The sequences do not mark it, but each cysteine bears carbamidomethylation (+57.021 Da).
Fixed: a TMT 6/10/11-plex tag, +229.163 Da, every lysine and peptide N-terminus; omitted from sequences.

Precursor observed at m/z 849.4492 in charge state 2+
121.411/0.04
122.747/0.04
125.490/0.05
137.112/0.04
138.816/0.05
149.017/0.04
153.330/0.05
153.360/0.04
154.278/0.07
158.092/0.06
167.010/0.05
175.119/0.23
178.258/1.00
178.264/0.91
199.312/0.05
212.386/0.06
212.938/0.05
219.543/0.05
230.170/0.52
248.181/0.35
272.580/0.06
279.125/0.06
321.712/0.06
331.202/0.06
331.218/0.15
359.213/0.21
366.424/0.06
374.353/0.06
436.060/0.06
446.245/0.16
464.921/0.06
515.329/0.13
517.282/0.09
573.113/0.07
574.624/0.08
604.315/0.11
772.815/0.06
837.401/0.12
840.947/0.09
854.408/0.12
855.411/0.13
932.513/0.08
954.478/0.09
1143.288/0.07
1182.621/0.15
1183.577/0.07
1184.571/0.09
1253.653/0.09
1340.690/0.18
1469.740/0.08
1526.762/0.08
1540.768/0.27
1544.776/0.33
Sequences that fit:
- ESASYSVTEVQLR (prob. 99%)
PTMs: only the fixed ones
Chemical formula: C70[13C]4H121N18[15N]O26
Calculated monoisotopic mass: 1696.8835 Da
Error: +0.2 ppm
Intensity explained: 28%
Measured neutral mass: 1696.884 Da
Order not shown by the fragments: Y5-S6, V7-E9, V10-L12
Peaks accounted for: y1-17 at 158.092, y1 at 175.119, cleaved tag at 230.170, a1 at 331.218, b1 at 359.213, b2 at 446.245, y4 at 515.329, b3 at 517.282, b4 at 604.315, b6 at 854.408, b6 iso1 at 855.411, b9 at 1183.577, b9 iso1 at 1184.571

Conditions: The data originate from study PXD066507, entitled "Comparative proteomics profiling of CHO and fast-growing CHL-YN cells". The sample analysed here came from Cricetulus griseus. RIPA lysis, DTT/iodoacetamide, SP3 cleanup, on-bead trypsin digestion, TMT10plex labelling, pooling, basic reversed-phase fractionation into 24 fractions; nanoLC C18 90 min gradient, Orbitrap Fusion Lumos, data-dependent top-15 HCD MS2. Sample conditions: tmt channels: CHO-K1-IgG cells, CHL-YN-IgG cells, lung tissue (triplicates); fraction: 23. Digestion of the proteins employed trypsin. The measurements used Orbitrap Fusion Lumos as the mass spectrometer and HCD for fragmentation.